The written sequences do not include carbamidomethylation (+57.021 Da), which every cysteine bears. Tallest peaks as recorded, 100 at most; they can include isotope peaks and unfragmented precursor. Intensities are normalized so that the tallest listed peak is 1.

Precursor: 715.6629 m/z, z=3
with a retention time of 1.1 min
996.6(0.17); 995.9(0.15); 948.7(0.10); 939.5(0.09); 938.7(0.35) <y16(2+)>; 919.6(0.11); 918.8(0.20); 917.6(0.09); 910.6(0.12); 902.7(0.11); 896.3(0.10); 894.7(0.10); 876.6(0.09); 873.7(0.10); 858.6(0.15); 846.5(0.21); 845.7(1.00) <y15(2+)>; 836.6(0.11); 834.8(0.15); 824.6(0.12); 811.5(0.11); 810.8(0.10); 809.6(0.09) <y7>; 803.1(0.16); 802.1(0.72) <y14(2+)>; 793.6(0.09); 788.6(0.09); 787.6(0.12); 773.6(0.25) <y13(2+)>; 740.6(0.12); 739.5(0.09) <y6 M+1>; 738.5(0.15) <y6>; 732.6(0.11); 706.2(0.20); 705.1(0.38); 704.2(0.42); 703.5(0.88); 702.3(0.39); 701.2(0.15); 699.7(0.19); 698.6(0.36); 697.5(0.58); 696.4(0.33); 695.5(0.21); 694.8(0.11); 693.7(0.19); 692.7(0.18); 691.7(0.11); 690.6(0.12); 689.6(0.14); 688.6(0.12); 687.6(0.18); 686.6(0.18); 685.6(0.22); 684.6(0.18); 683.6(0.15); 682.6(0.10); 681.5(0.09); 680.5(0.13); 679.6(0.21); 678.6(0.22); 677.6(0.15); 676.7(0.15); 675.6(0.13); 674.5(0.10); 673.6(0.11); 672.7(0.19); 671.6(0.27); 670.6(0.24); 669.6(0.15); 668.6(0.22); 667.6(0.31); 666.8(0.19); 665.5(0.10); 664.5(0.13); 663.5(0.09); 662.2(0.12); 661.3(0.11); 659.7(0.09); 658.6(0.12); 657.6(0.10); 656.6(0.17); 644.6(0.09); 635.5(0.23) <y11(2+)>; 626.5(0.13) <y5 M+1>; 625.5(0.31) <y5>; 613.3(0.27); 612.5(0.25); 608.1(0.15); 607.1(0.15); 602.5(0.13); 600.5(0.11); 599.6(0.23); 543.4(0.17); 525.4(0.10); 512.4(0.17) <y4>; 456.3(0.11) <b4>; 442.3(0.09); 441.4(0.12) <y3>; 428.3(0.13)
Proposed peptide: GPDWSGIYACDNAILAHER, probability 99%
Elemental formula: C93H137N27O30S | Error: -3.6 ppm | Explained intensity: 20% | Cleavages seen: 10 of 18 | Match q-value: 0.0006

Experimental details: Digestion enzyme: trypsin. Analysis was carried out on LTQ Orbitrap Velos. Expect fragment mass errors of up to 0.5 m/z.